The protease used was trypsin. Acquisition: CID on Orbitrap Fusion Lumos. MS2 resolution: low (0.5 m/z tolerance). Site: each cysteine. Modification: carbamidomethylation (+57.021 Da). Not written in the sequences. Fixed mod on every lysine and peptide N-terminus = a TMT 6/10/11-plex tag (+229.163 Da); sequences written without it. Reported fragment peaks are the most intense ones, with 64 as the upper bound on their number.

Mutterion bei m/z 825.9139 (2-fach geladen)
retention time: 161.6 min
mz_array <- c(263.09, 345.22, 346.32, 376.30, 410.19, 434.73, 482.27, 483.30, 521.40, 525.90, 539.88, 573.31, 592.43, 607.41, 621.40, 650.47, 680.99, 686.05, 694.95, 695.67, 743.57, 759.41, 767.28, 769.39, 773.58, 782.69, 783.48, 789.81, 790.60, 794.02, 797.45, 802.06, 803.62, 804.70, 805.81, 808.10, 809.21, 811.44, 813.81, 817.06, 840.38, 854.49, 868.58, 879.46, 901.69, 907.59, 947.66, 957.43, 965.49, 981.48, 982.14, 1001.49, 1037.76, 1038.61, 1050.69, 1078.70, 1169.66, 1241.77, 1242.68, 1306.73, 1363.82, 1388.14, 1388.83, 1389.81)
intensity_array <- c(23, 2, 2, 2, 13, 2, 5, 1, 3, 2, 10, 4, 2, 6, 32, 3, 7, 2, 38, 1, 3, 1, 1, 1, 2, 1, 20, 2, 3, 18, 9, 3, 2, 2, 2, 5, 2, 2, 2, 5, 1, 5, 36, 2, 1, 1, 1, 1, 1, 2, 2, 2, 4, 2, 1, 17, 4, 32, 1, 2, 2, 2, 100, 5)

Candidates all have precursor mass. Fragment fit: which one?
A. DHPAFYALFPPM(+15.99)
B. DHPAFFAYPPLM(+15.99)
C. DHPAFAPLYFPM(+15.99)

DHPAFAPLYFPM(+15.99), option C. How many b and y ions match? 12 for A, 10 for B and 23 for C.

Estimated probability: 99%
Assigned peaks: {"263.09": "y2", "410.19": "y3", "482.27": "b2", "483.30": "b2 13C", "539.88": "b8++", "573.31": "y4", "621.40": "b9++", "650.47": "b4", "694.95": "b10++", "743.57": "b11++", "783.48": "y6", "797.45": "b5", "817.06": "prec-H2O++", "854.49": "y7", "868.58": "b6", "1078.70": "b8", "1169.66": "y10", "1241.77": "b9", "1242.68": "b9 13C", "1388.83": "b10", "1389.81": "b10 13C"}